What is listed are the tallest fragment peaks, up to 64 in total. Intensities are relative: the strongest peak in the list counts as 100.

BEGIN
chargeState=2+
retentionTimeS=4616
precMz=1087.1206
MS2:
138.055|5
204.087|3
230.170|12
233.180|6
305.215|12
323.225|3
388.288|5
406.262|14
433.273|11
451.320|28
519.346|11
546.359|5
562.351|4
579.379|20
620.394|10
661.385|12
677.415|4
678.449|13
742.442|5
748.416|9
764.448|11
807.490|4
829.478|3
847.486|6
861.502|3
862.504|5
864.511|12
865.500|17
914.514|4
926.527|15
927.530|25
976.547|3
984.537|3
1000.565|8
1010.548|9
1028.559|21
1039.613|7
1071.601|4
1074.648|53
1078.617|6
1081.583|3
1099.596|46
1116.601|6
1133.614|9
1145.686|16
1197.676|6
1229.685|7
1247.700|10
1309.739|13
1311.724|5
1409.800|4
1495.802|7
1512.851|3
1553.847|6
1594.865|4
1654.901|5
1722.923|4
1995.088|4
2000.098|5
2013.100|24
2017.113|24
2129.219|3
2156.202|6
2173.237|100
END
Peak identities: y(1) +K(tmtpro) at 451.320, y(2) +Q at 579.379, y(3) +V at 678.449, y(4) +E at 807.490, y(5) +G at 864.511, y(7) +PI at 1074.648, y(8) +A at 1145.686, y(10) +TY at 1409.800, y(12) +GS at 1553.847, y(13) +T at 1654.901, b(1) +(tmtpro)-T at 406.262, b(2) +I at 519.346, b(3) +T at 620.394, b(4) +G at 677.415, b(5) +S at 764.448, b(6) +T at 865.500, b(7) +Y at 1028.559, b(8) +A at 1099.596, b(10) +PI at 1309.739, b(12) +GE at 1495.802, b(13) +V at 1594.865, b(14) +Q at 1722.923, y(2)-NH3 at 562.351, b(6)-H2O at 847.486, b(7)-H2O at 1010.548, b(8)-H2O at 1081.583, a(7) at 1000.565, a(8) at 1071.601, parent-NH3(2+) at 1078.617, parent at 2173.237, tag ion at 305.215
Possible identities: {"(tmtpro)-TITGSTYAPIGEVQK(tmtpro)": 0.99}
Modified residues: a TMTpro tag on the N-terminus and a TMTpro tag on K15 | Molecular formula: C85[13C]14H163N19[15N]4O30 | Precursor error: -1.0 ppm | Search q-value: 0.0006 | Specificity: one end was not made by the enzyme | Order not shown by the fragments: P9-I10

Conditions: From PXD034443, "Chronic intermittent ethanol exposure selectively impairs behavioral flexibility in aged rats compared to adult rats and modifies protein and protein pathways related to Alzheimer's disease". The specimen is from Rattus norvegicus. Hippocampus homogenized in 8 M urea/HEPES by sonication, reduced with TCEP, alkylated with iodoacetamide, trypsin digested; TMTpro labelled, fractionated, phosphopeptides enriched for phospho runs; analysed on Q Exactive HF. Conditions of this sample: material: hippocampus; time: young adult (8 weeks old at start); tmt mix: ethanol gavage and water gavage rats; fraction: 6. Digestion protease: trypsin. Recorded on Q Exactive HF.